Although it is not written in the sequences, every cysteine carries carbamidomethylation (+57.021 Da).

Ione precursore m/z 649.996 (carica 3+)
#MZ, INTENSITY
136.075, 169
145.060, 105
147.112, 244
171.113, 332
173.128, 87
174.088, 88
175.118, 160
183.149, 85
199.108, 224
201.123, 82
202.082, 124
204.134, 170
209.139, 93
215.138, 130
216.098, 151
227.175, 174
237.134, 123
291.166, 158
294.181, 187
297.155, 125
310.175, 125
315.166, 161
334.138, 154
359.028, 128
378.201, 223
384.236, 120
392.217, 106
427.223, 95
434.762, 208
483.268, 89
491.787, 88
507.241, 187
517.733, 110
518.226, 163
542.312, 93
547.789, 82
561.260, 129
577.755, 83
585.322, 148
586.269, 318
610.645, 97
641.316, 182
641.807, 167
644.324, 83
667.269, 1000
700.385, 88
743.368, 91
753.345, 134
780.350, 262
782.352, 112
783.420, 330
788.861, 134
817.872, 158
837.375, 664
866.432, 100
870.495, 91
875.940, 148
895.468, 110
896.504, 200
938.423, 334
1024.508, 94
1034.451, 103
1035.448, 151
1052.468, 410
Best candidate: TPLDKDLINTGICESSGK - 99%
Intensity explained: 59%
Bond coverage: 13 of 17
Species: Homo sapiens
Observed mass: 1946.966 Da
Peak identities: y6 at 667.269 | y8 at 837.375 | y10 at 1052.468 | y9 at 938.423 | a2 at 171.113 | b7 at 783.420 | y7 at 780.350 | y1 at 147.112 | b2 at 199.108 | y4 at 378.201 | b8 at 896.504 | y5 at 507.241 | b3-H2O at 294.181 | internal LI at 227.175 | y2 at 204.134 | y10-NH3²⁺ at 518.226 | y3 at 291.166 | y6²⁺ at 334.138 | y10-NH3 at 1035.448 | internal NT at 216.098 | y10-H2O²⁺ at 517.733 | b7²⁺ at 392.217 | internal SG at 145.060 | y10-H2O at 1034.451 | y16-H2O²⁺ at 866.432 | b4 at 427.223 | precursor-NH3³⁺ at 644.324 | b10-NH3²⁺ at 547.789

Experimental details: The sample was sourced from Homo sapiens. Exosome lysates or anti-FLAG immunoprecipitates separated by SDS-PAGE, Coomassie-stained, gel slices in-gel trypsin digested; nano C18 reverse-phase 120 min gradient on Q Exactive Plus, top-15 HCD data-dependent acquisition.